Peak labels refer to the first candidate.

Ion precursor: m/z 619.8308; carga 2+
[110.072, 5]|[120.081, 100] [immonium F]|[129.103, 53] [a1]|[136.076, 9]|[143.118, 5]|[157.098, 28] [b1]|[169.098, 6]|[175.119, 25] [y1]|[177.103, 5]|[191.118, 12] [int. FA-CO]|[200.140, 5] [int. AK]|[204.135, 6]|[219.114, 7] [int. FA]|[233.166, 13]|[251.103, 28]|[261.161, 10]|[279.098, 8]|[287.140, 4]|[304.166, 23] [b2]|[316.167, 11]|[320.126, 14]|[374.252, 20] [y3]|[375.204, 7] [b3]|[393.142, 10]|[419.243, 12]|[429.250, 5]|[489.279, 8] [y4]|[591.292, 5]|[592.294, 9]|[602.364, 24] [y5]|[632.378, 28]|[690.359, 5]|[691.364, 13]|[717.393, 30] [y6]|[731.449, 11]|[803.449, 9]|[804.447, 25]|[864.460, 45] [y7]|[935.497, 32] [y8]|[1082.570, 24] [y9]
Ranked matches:
* (carb)-IFAFDLDAKR - 85%
* another sequence or form - 15%
Elemental formula: C57H87N15O16
Theoretical neutral mass: 1237.6455 Da
Cleavages seen: 8 of 9
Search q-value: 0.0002
Protein: 28S rRNA (cytosine-C(5))-methyltransferase (NSUN5, Q96P11)

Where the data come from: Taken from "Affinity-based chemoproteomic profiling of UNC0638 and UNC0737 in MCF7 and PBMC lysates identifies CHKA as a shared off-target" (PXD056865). Sample origin: Homo sapiens. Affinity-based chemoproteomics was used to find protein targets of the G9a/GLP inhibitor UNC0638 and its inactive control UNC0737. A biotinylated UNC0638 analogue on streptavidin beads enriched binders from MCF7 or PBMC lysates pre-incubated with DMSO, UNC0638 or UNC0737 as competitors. Conditions of this sample: strain: MCF7; material: whole cell lysate; extract: affinity pull-down on immobilised UNC0965 (biotinylated UNC0638). Proteolysis: trypsin. Analysis was carried out on Q Exactive. Processing: isotope clusters collapsed and converted to charge 1; other peaks left as measured.